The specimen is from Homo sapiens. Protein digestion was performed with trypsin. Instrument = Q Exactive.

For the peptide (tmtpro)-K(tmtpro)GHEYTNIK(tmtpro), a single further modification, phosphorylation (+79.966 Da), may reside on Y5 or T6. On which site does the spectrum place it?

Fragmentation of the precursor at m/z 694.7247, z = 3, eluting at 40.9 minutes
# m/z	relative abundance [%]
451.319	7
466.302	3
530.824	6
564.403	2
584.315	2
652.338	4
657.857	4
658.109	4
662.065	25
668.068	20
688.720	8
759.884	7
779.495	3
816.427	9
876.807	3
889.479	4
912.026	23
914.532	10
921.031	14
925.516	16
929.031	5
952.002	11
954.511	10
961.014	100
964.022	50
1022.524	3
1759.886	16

With the modification at Y5, the peptide reads (tmtpro)-K(tmtpro)GHEY(ph)TNIK(tmtpro). b5^2 at 652.338 and y4 at 779.495 will fit Y5 but will not fit T6.

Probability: 99%
Matched peaks:
ion	m/z
y1 +K(tmtpro)	451.319
y2 +I	564.403
y4 +TN	779.495
y5 +Y(ph)	1022.524
b3^2 +(tmtpro)-K(tmtpro)GH	466.302
b4^2 +E	530.824
b5^2 +Y(ph)	652.338
b7^2 +TN	759.884
b8^2 +I	816.427
p-H3PO4^3	662.065
p-H2O^3	688.720